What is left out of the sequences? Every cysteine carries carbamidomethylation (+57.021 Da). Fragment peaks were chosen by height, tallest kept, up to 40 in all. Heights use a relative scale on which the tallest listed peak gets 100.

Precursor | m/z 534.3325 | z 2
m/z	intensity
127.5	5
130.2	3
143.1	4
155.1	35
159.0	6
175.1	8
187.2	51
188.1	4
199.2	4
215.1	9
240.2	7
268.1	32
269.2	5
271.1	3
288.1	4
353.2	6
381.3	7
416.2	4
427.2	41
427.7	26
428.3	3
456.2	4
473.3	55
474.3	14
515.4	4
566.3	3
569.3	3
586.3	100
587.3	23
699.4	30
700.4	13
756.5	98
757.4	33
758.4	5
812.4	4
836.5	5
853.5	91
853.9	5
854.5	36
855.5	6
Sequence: TLPGILGQIR
How sure: 0.99
Molecular formula: C48H86N14O13
Monoisotopic mass: 1066.6499 Da
Error: +0.5 ppm
Intensity explained: 74%
Backbone bonds with an ion: 8 of 9
Protein: Sulfite reductase [ferredoxin] (Tery_3544, Q10YP3)
Location: 469-478
Precursor neutral mass: 1066.650 Da
Assigned peaks:
586.3	y5+
756.5	y7+
853.5	y8+
473.3	y4+
187.2	a2+
427.2	y8++
757.4	y7+ isotope
699.4	y6+
587.3	y5+ isotope
474.3	y4+ isotope
700.4	y6+ isotope
215.1	b2+
175.1	y1+
836.5	y8-NH3+
288.1	y2+
456.2	y4-NH3+
416.2	y3+
271.1	y2-NH3+
569.3	y5-NH3+

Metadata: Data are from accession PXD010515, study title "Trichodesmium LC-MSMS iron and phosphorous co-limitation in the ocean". Species of origin: Trichodesmium erythraeum IMS101. Recorded for this sample: strain: IMS101. Digestion was done with trypsin. Recorded on Orbitrap Fusion. MS2 resolution: low (0.5 m/z tolerance).